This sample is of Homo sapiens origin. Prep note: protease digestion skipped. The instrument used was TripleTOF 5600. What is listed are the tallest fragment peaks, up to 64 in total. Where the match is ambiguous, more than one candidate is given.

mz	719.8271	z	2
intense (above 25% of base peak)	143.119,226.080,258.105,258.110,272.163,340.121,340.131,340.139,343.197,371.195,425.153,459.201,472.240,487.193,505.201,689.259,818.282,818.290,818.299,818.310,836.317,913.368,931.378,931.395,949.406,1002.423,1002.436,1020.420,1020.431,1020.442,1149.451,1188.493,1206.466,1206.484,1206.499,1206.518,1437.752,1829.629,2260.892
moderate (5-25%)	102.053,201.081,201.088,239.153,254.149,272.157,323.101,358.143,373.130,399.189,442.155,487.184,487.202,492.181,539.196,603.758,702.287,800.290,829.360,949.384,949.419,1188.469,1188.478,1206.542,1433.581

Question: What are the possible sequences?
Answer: ENNFDDTIAEGIT, probability 0.99

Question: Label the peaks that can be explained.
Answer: [(102.05, "a1"), (226.08, "b2-H2O"), (258.11, "AEG internal"), (272.16, "y3-H2O"), (340.12, "b3-H2O"), (358.14, "b3"), (371.20, "IAEG internal"), (472.24, "y5-H2O"), (487.19, "b4-H2O"), (505.20, "b4"), (818.30, "b7-H2O"), (836.32, "b7"), (931.38, "b8-H2O"), (949.38, "b8"), (1002.42, "b9-H2O"), (1020.43, "b9"), (1149.45, "b10"), (1188.48, "b11-H2O"), (1206.48, "b11")]

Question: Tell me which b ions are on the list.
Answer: b3, b4, b7, b8, b9, b10 and b11.

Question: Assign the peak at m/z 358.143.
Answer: m/z 358.143 is identified as b3, representing the first 3 residues (ENN), charge 1+.

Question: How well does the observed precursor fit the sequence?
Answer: With a calculated m/z of 719.8203, the error comes to +9.5 ppm.

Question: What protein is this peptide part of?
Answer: Thioredoxin domain-containing protein 5 (TXNDC5, Q8NBS9), residues 329 to 341.